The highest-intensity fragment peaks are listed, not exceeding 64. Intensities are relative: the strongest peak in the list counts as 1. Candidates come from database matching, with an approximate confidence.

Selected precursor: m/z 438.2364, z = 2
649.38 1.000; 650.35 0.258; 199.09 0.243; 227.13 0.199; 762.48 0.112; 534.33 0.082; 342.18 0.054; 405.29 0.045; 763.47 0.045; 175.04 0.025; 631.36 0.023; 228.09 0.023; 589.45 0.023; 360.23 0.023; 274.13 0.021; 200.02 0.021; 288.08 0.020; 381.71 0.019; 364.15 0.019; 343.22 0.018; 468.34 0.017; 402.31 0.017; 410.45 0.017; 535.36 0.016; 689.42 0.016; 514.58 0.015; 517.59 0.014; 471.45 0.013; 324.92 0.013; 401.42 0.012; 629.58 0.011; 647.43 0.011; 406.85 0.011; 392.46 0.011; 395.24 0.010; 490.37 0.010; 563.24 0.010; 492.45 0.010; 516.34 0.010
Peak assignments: 175.04 = y1, 274.13 = y2, 405.29 = y3, 534.33 = y4, 649.38 = y5, 762.48 = y6, 227.13 = b2, 342.18 = b3, 631.36 = y5-H2O, 199.09 = a2, 535.36 = y4 13C, 650.35 = y5 13C, 763.47 = y6 13C
Suggested sequence: ILDEMVR
Reliability: 0.99
Mods: none
Monoisotopic mass: 874.4582 Da
Explained intensity: 84%
Order taken from the database: none

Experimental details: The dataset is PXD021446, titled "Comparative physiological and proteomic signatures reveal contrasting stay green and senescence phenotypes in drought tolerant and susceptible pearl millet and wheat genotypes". Species in the dataset: Triticum aestivum and [Pennisetum] glaucum subsp. monodii. Sample conditions: extract: total protein, SDS-PAGE pre-fractionated, in-gel tryptic digest. Proteolytic enzyme: trypsin. Spectra were recorded on LTQ Orbitrap Elite using CID fragmentation. MS2 resolution: low (0.5 m/z tolerance).